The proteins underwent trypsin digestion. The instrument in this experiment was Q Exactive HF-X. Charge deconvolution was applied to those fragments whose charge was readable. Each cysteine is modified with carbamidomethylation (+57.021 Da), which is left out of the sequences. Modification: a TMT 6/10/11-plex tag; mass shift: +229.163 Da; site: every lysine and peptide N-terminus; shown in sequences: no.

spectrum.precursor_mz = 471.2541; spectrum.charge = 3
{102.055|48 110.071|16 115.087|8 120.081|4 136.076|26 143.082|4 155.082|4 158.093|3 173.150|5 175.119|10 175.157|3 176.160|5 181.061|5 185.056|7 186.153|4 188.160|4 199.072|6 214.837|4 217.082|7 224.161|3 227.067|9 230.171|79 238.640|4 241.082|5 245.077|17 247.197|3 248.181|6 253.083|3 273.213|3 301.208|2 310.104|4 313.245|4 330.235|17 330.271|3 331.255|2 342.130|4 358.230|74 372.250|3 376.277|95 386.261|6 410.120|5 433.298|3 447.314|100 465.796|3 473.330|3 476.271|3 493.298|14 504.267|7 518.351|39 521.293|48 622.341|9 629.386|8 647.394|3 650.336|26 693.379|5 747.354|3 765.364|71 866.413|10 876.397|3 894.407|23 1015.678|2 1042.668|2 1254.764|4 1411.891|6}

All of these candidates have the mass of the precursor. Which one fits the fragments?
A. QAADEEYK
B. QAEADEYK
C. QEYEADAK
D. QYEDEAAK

Choice D, QYEDEAAK. Series b and y, matched ions: 2 for A, 2 for B, 5 for C and 10 for D.

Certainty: 99%
Ions assigned:
m/z 376.28: y1
m/z 447.31: y2
m/z 224.16: y2^2
m/z 518.35: y3
m/z 647.39: y4
m/z 358.23: b1
m/z 521.29: b2
m/z 650.34: b3
m/z 765.36: b4
m/z 894.41: b5
m/z 629.39: y4-18
m/z 504.27: b2-17
m/z 747.35: b4-18
m/z 876.40: b5-18
m/z 330.24: a1
m/z 493.30: a2
m/z 622.34: a3
m/z 866.41: a5
m/z 115.09: int. AA-28
m/z 143.08: int. AA
m/z 217.08: int. ED-28
m/z 227.07: int. ED-18
m/z 245.08: int. ED
m/z 102.06: imm(E)
m/z 136.08: imm(Y)
m/z 230.17: whole tag